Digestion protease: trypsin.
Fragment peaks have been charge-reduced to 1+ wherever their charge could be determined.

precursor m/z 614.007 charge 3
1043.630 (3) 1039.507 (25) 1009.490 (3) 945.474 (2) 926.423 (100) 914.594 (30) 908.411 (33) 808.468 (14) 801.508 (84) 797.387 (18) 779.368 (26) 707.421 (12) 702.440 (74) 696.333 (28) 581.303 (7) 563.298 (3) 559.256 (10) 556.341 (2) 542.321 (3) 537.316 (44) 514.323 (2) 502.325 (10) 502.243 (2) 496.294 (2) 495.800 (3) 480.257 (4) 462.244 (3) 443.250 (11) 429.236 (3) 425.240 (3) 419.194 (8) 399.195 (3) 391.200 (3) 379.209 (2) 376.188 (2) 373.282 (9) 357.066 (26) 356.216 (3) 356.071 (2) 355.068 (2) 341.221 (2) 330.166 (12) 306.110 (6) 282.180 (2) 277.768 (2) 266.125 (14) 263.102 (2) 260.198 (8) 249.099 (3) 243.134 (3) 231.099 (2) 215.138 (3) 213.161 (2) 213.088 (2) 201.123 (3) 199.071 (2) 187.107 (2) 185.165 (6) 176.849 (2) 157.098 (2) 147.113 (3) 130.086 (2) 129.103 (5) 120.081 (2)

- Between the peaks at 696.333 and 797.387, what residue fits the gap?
  The gap equals 101.054 and corresponds to threonine (T), which has a residue mass of 101.048.

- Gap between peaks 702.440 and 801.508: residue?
  The gap amounts to 99.068; the matching residue is valine (V) at residue mass 99.068.

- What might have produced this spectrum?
  HQLTTDTEIVSLELLK
Confidence: 99%
Other possibilities: none

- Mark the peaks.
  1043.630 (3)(y9) 1039.507 (25)(b9) 1009.490 (3)(?) 945.474 (2)(?) 926.423 (100)(b8) 914.594 (30)(y8) 908.411 (33)(b8-H2O) 808.468 (14)(?) 801.508 (84)(y7) 797.387 (18)(b7) 779.368 (26)(b7-H2O) 707.421 (12)(?) 702.440 (74)(y6) 696.333 (28)(b6) 581.303 (7)(b5) 563.298 (3)(b5-H2O) 559.256 (10)(?) 556.341 (2)(?) 542.321 (3)(?) 537.316 (44)(?) 514.323 (2)(?) 502.325 (10)(y4) 502.243 (2)(?) 496.294 (2)(?) 495.800 (3)(?) 480.257 (4)(b4) 462.244 (3)(b4-H2O) 443.250 (11)(int. TEIV) 429.236 (3)(int. EIVS) 425.240 (3)(?) 419.194 (8)(?) 399.195 (3)(b7++) 391.200 (3)(?) 379.209 (2)(b3) 376.188 (2)(?) 373.282 (9)(y3) 357.066 (26)(?) 356.216 (3)(int. LEL) 356.071 (2)(?) 355.068 (2)(?) 341.221 (2)(?) 330.166 (12)(int. SLE) 306.110 (6)(?) 282.180 (2)(?) 277.768 (2)(?) 266.125 (14)(b2) 263.102 (2)(?) 260.198 (8)(y2) 249.099 (3)(b2-NH3) 243.134 (3)(int. EI) 231.099 (2)(int. TE) 215.138 (3)(int. LT) 213.161 (2)(int. IV) 213.088 (2)(int. TE-H2O) 201.123 (3)(int. SL) 199.071 (2)(?) 187.107 (2)(int. VS) 185.165 (6)(int. IV-CO) 176.849 (2)(?) 157.098 (2)(?) 147.113 (3)(y1) 130.086 (2)(y1-NH3) 129.103 (5)(y1-H2O) 120.081 (2)(?)

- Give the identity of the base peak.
  The peak at m/z 926.423 is the ion b8, which here means the first 8 residues (HQLTTDTE), charge 1+.